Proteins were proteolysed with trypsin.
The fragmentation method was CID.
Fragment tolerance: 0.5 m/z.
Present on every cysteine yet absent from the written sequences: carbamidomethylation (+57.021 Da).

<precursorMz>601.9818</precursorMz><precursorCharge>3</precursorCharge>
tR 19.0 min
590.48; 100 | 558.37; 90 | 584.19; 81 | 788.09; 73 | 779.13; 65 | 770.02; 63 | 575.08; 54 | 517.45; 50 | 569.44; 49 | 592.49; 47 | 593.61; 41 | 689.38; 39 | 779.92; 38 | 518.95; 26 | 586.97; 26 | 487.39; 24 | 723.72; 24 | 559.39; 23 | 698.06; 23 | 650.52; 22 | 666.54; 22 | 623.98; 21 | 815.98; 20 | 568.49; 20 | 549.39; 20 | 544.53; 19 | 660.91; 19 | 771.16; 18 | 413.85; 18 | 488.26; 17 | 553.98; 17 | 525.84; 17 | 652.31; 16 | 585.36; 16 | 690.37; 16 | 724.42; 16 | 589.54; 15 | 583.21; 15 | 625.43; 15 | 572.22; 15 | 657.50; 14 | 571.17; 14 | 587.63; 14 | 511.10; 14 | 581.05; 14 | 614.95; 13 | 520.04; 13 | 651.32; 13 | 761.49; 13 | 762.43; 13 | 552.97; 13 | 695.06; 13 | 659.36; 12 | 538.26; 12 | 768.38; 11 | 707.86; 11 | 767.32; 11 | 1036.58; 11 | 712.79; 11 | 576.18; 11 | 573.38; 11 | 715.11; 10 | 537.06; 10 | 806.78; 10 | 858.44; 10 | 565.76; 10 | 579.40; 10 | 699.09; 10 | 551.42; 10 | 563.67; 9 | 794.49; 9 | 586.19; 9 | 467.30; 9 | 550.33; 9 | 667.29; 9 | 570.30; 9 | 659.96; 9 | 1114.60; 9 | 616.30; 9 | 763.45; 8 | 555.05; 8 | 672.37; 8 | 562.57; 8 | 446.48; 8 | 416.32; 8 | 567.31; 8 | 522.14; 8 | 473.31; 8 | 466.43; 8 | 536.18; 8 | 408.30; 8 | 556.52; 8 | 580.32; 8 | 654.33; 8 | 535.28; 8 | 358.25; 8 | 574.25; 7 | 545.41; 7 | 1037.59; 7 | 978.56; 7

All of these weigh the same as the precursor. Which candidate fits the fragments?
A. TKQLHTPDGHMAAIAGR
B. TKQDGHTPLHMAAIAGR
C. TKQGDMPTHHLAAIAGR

B (TKQDGHTPLHMAAIAGR). Per candidate, the matched b and y ions number 14 for A, 19 for B and 13 for C.

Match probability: 99%
Peak assignments: 558.37 is y6; 788.09 is y15^2; 569.44 is y11^2; 689.38 is y7; 518.95 is y10^2; 487.39 is y5; 559.39 is y6+i; 666.54 is y13^2; 623.98 is b11^2; 413.85 is y8^2; 690.37 is y7+i; 695.06 is b13^2; 659.36 is b12^2; 768.38 is b7; 1036.58 is y10; 416.32 is y4; 473.31 is b4; 358.25 is b3; 1037.59 is y10+i; 978.56 is b9